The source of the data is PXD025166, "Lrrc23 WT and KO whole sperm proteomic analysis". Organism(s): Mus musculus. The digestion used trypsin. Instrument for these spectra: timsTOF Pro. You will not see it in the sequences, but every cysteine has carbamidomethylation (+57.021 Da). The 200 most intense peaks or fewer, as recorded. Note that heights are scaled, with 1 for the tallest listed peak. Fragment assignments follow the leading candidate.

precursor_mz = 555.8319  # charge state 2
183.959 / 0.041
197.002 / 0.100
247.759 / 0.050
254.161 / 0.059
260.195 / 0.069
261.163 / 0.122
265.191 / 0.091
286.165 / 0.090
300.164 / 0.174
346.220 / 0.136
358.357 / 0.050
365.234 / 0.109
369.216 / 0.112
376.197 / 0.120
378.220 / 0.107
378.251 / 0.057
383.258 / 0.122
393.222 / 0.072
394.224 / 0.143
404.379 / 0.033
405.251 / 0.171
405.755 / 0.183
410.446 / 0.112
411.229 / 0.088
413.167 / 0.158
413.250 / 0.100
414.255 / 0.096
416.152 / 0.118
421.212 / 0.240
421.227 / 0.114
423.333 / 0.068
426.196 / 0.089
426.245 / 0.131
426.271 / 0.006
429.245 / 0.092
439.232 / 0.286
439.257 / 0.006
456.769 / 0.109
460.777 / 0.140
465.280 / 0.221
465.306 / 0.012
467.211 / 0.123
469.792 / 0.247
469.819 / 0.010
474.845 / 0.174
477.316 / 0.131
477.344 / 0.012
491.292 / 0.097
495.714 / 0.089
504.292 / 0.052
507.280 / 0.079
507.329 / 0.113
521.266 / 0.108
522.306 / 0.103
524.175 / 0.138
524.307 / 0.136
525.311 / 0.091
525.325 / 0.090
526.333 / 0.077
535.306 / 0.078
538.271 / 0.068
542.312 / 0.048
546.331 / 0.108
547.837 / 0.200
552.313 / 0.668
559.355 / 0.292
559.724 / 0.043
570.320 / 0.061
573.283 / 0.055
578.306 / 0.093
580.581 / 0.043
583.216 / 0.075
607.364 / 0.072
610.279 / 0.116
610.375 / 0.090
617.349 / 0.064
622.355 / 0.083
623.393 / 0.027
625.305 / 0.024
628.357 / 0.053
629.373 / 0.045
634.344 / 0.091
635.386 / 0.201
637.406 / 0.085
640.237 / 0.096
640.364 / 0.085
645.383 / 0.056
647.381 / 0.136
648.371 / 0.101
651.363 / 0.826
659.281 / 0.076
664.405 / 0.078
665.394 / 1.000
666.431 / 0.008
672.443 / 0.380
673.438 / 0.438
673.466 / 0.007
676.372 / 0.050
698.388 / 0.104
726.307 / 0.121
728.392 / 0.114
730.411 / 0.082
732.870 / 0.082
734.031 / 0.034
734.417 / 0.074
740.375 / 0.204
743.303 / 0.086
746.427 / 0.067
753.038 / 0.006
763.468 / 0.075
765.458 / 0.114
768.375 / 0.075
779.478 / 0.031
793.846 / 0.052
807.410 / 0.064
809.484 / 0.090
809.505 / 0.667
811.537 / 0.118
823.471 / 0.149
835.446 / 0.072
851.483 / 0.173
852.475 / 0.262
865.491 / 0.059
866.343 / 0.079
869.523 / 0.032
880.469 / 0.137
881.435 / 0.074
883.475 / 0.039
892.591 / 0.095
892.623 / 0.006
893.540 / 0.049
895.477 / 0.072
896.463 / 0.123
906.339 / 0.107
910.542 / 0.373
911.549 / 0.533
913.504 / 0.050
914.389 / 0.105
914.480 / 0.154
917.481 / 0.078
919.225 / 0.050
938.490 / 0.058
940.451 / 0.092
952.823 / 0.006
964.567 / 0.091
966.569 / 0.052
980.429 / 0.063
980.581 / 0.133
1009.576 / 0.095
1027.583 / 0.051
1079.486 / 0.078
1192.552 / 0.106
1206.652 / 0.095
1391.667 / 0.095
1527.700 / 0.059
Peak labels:
260.195,y2 +LK
559.355,y4 +LW
672.443,y5 +L
809.505,y6 +H
405.251,y6(2+)
910.542,y7 +T
439.232,b4
552.313,b5 +L
665.394,b6 +L
851.483,b7 +W
426.245,b7(2+)
964.567,b8 +L
429.245,y3-17
893.540,y7-17
421.212,b4-18
647.381,b6-18
637.406,a6
465.280,int(LTHL)
Best match: SLTHLLWLK (near certain, 99%)
Modifications: none
Formula: C54H87N13O12
Calculated mass: 1109.6597 Da
Error: -9.4 ppm
Share of listed intensity explained: 28%
Cleavages seen: 7 of 8
Source protein: Leucine-rich repeat-containing protein 23 (Lrrc23, O35125)
Position in protein: 108-116
Species: Mus musculus
Observed mass: 1109.649 Da
Termini: one end was not made by the enzyme
Residues the ladder does not order: S1-L2